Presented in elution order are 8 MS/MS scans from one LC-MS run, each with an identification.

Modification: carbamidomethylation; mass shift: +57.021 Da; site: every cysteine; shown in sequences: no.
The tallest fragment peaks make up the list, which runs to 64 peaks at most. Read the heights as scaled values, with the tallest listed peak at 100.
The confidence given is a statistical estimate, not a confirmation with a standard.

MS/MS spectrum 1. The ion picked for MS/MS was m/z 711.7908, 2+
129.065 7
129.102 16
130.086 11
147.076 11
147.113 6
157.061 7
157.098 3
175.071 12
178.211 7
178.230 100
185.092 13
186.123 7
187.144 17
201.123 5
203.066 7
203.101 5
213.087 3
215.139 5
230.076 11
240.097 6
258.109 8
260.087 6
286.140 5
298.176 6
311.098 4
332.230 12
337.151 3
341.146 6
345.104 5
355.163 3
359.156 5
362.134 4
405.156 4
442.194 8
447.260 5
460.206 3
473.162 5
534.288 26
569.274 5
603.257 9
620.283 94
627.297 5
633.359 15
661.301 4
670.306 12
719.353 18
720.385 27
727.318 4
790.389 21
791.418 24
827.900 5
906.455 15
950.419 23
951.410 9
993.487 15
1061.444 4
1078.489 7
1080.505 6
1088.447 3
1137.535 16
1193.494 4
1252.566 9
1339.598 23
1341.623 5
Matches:
#1 NDDQCAVPTCSR (almost certain, 99%)
Modified residues: only the fixed ones | Chemical formula: C53H87N19O23S2 | Precursor mass error: +0.5 ppm
Ions assigned:
620.283 → y(5)
719.353 → y(6)
790.389 → y(7)
950.419 → y(8)
1078.489 → y(9)
1193.494 → y(10)
230.076 → b(2)
345.104 → b(3)
473.162 → b(4)
405.156 → y(3)-NH3
603.257 → y(5)-NH3
1061.444 → y(9)-NH3
298.176 → int. VPT

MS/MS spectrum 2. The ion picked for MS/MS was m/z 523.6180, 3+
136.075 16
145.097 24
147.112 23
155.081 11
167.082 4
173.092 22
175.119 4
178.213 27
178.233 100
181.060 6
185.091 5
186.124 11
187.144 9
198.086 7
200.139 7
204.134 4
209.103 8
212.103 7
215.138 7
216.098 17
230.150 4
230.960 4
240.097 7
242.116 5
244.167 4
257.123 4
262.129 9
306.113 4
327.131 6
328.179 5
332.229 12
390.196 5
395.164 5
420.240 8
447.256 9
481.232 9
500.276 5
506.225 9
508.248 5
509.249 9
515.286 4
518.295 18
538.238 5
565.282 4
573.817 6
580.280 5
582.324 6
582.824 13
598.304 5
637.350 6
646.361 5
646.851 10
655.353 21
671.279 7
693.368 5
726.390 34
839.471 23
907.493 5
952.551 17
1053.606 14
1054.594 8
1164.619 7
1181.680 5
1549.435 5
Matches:
#1 ATSQQTLLAHADGKK (almost certain, 98%)
Modified residues: none | Chemical formula: C66H113N21O23 | Precursor mass error: +0.2 ppm
Ions assigned:
147.112 → y(1)
332.229 → y(3)
447.256 → y(4)
518.295 → y(5)
655.353 → y(6)
328.179 → y(6)²⁺
726.390 → y(7)
839.471 → y(8)
420.240 → y(8)²⁺
952.551 → y(9)
1053.606 → y(10)
1181.680 → y(11)
173.092 → b(2)
500.276 → y(5)-H2O
637.350 → y(6)-H2O
582.324 → y(11)-H2O²⁺
582.824 → y(11)-NH3²⁺
646.361 → y(12)-H2O²⁺
646.851 → y(12)-NH3²⁺
155.081 → b(2)-H2O
242.116 → b(3)-H2O
145.097 → a(2)
186.124 → int. GK
187.144 → int. TL-CO
198.086 → int. SQ-H2O
209.103 → int. AH
215.138 → int. TL
216.098 → int. SQ
257.123 → int. QQ
395.164 → int. AHAD

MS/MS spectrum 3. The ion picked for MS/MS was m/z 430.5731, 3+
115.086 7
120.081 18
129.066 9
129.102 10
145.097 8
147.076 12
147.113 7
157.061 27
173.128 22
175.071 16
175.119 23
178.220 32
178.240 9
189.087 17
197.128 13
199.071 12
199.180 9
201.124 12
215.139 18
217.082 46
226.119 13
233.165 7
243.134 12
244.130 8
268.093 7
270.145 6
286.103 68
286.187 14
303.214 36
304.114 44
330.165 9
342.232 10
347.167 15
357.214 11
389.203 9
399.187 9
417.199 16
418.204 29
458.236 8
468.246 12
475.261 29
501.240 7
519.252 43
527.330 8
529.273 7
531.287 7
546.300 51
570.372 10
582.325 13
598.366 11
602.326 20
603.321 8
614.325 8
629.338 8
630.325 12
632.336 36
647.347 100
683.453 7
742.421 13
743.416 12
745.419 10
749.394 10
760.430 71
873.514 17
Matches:
#1 ISSEILTAGDRK (almost certain, 99%)
Modified residues: none | Chemical formula: C54H96N16O20 | Precursor mass error: -0.9 ppm
Ions assigned:
147.113 → y(1)
303.214 → y(2)
475.261 → y(4)
546.300 → y(5)
647.347 → y(6)
760.430 → y(7)
873.514 → y(8)
201.124 → b(2)
417.199 → b(4)
129.102 → y(1)-H2O
286.187 → y(2)-NH3
458.236 → y(4)-NH3
529.273 → y(5)-NH3
629.338 → y(6)-H2O
630.325 → y(6)-NH3
742.421 → y(7)-H2O
270.145 → b(3)-H2O
399.187 → b(4)-H2O
173.128 → a(2)
389.203 → a(4)
286.103 → int. SSE-H2O
304.114 → int. SSE
330.165 → int. SEI

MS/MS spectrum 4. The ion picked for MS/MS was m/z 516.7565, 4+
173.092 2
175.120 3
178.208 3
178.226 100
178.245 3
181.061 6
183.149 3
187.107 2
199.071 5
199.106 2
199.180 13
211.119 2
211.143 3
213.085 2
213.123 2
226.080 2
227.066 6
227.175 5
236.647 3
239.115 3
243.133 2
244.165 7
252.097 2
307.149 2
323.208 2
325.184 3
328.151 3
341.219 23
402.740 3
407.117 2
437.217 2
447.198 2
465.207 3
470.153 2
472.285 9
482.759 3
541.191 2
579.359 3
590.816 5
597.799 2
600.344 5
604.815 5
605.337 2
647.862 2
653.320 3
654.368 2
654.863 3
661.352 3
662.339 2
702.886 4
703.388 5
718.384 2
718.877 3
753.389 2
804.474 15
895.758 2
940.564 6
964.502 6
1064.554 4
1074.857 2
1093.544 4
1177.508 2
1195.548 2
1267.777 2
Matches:
#1 EDENATPETHPINFKPPK (highly likely, 90%)
Modified residues: none | Chemical formula: C91H138N24O31 | Precursor mass error: +0.4 ppm
Ions assigned:
244.165 → y(2)
341.219 → y(3)
940.564 → y(8)
702.886 → y(12)²⁺
323.208 → y(3)-H2O
227.066 → b(2)-H2O
470.153 → b(4)-H2O
541.191 → b(5)-H2O
703.388 → y(12)²⁺ iso1

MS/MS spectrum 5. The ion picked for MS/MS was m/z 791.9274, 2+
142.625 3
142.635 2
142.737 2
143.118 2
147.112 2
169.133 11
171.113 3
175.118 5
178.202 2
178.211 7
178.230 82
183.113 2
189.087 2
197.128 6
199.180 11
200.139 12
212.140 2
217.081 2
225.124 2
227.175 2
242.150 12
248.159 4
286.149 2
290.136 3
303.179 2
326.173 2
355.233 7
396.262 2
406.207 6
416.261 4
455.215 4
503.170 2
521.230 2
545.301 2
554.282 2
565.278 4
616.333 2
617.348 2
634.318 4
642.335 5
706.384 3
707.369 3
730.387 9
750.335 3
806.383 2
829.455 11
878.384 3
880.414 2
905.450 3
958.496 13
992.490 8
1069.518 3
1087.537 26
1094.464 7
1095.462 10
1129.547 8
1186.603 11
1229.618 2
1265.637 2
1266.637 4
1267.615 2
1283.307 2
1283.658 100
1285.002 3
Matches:
#1 IQLVHSVVNSEETK (highly likely, 90%)
Modified residues: none | Chemical formula: C68H115N19O24 | Precursor mass error: +2.5 ppm
Ions assigned:
147.112 → y(1)
248.159 → y(2)
806.383 → y(7)
905.450 → y(8)
992.490 → y(9)
1129.547 → y(10)
565.278 → y(10)²⁺
242.150 → b(2)
355.233 → b(3)
225.124 → b(2)-NH3

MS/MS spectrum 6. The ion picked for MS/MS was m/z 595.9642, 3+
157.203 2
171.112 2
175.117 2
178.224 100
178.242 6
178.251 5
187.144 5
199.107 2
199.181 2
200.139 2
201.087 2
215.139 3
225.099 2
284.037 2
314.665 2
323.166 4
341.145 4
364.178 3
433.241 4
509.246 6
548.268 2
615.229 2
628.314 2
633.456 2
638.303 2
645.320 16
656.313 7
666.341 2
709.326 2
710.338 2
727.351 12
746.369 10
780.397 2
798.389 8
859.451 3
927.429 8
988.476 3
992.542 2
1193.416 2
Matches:
#1 HSINGFAAELTPDQASK (almost certain, 99%)
Modified residues: none | Chemical formula: C77H120N22O27 | Precursor mass error: +0.8 ppm
Ions assigned:
433.241 → y(4)
548.268 → y(5)
645.320 → y(6)
323.166 → y(6)²⁺
746.369 → y(7)
859.451 → y(8)
225.099 → b(2)
509.246 → b(5)
656.313 → b(6)
727.351 → b(7)
364.178 → b(7)²⁺
798.389 → b(8)
927.429 → b(9)
638.303 → b(6)-H2O
341.145 → int. PDQ

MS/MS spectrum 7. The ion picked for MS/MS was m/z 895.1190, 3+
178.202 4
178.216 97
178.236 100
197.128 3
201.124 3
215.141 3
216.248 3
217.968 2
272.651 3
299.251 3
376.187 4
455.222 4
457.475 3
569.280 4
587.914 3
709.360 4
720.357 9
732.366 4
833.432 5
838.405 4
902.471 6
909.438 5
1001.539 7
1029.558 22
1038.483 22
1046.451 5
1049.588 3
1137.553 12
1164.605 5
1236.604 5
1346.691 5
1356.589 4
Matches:
#1 HNVLASSEAEVVTSTEPVIGDGSSGIK (highly likely, 90%)
Modified residues: none | Chemical formula: C113H187N31O44 | Precursor mass error: +0.1 ppm
Ions assigned:
720.357 → y(8)
833.432 → y(9)
1029.558 → y(11)
1346.691 → y(14)
709.360 → b(7)
838.405 → b(8)
909.438 → b(9)
455.222 → b(9)²⁺
1038.483 → b(10)
1137.553 → b(11)
569.280 → b(11)²⁺
1236.604 → b(12)

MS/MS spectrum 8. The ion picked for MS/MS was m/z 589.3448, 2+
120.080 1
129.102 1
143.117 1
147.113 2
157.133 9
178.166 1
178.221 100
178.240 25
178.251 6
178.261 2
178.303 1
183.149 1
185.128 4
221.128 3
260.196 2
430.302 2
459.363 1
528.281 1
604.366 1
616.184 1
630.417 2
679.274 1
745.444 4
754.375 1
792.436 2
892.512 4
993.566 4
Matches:
#1 ALTFDSLGLIK (almost certain, 99%)
Modified residues: none | Chemical formula: C55H92N12O16 | Precursor mass error: -0.3 ppm
Ions assigned:
147.113 → y(1)
260.196 → y(2)
430.302 → y(4)
630.417 → y(6)
745.444 → y(7)
892.512 → y(8)
993.566 → y(9)
185.128 → b(2)
129.102 → y(1)-H2O
157.133 → a(2)
120.080 → imm F

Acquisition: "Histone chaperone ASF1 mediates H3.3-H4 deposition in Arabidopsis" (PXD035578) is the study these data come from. The biological source of the sample is Arabidopsis thaliana. Sample conditions: strain: Col-0; method: IP-MS, 140 min gradient, Orbitrap. The peptides come from proteins digested with trypsin. The fragmentation method was HCD.